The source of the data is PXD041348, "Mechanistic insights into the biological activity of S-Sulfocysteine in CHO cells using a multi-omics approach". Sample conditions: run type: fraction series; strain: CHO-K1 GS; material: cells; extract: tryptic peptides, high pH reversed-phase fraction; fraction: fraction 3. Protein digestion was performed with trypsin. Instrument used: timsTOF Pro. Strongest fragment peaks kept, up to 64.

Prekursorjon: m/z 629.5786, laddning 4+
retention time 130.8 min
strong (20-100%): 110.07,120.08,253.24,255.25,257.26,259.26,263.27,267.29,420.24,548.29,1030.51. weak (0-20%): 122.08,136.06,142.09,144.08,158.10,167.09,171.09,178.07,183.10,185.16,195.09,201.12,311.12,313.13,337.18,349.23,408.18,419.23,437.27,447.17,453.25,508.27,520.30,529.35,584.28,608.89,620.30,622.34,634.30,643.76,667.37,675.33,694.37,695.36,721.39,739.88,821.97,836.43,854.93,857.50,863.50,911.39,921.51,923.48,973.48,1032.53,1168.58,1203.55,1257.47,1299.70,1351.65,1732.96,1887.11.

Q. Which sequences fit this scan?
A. (tmtpro)-DQFLDILQAHGHDVNSFVR (0.99)

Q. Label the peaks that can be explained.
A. immonium H 110.07 | immonium F 120.08 | b(1) 420.24 | int(HGHD) 447.17 | a(2) 520.30 | b(2) 548.29 | y(10)^2 584.28 | y(5) 622.34 | a(3) 667.37 | y(12)-NH3^2 675.33 | b(3) 695.36 | y(6) 721.39 | y(7) 836.43 | b(5) 923.48 | y(8) 973.48 | y(9) 1030.51

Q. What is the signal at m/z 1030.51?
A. The ion y(9) gives the peak at m/z 1030.51; it corresponds to the last 9 residues (GHDVNSFVR), charge 1+.

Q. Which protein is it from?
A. Condensin complex subunit 1 (Ncapd2, A0A9J7GFE8), residues 363 to 381.